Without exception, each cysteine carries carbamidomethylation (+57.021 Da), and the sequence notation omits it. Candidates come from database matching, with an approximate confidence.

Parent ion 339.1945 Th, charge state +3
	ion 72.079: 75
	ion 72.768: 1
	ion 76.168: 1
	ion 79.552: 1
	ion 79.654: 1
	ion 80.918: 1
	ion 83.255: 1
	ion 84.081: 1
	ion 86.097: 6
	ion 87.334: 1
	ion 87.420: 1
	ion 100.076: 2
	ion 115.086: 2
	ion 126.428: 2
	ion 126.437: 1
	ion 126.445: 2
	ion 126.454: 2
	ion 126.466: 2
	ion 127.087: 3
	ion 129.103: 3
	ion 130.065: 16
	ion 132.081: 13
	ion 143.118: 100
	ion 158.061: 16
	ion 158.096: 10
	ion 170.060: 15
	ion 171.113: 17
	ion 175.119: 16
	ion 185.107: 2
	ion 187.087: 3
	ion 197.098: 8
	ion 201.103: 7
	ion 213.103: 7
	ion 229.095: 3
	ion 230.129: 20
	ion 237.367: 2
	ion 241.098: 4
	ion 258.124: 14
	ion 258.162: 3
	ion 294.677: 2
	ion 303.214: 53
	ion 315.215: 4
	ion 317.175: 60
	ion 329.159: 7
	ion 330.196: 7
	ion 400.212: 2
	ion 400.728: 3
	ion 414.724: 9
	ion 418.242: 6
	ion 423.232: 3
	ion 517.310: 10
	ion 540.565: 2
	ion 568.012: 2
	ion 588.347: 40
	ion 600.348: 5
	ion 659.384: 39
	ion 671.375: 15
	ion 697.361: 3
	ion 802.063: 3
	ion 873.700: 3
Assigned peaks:
- 175.119: y1
- 303.214: y2
- 418.242: y3
- 517.310: y4
- 588.347: y5
- 294.677: y5(2+)
- 659.384: y6
- 330.196: y6(2+)
- 423.232: y7(2+)
- 171.113: b2
- 414.724: y7-NH3(2+)
- 143.118: a2
- 230.129: internal WA-CO
- 258.124: internal WA
- 329.159: internal WAA
- 72.079: V immonium
- 84.081: K-NH3 immonium
Top candidate: AVWAAVDKR
Estimated confidence: 0.99
PTMs: none
Molecular formula: C46H74N14O12
Error: +0.6 ppm
Protein's organism: Sordaria macrospora

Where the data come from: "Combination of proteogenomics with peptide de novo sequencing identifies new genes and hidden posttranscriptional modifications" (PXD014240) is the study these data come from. The origin of the sample is Sordaria macrospora. Sample conditions: strain: R19027 (wild type); genotype: wild type; genome: PRJNA391581; material: mycelium; time: 7 days; medium: BMM liquid medium; method: trypsin digestion, pH 8. Enzyme: trypsin.